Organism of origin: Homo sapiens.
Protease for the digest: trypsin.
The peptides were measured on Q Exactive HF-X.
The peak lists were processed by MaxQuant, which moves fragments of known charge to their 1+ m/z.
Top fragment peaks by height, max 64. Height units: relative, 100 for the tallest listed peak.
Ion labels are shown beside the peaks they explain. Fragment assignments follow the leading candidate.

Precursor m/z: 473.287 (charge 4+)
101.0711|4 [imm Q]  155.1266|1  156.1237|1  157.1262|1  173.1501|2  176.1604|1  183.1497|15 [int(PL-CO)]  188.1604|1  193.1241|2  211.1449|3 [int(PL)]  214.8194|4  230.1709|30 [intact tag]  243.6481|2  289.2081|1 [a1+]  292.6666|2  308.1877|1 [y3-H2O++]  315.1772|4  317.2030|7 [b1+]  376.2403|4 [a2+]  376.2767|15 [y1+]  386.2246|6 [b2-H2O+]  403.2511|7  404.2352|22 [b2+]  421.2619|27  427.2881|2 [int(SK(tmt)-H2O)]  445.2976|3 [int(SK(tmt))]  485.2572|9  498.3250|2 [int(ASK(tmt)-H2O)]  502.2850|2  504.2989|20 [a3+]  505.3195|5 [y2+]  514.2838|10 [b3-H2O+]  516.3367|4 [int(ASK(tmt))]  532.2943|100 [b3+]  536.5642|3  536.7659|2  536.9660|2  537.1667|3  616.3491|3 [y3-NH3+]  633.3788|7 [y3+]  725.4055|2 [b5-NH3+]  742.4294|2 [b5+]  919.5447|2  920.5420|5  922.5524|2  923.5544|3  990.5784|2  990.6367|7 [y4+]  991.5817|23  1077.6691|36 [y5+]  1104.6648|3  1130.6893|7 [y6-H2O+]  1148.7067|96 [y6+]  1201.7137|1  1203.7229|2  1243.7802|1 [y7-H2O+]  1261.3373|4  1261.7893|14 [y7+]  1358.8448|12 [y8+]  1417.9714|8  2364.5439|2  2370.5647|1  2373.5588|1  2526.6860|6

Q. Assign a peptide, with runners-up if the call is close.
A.
1. (tmt)-SSQPLASK(tmt)QEK(tmt), probability 99%

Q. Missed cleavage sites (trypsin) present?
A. The sequence shows 1: after K8.

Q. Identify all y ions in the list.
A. y1, y2, y3, y4, y5, y6, y7 and y8.

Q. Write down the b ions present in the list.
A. b1, b2, b3 and b5.

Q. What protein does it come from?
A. High mobility group protein HMG-I/HMG-Y (HMGA1, P17096), residues 8 to 18.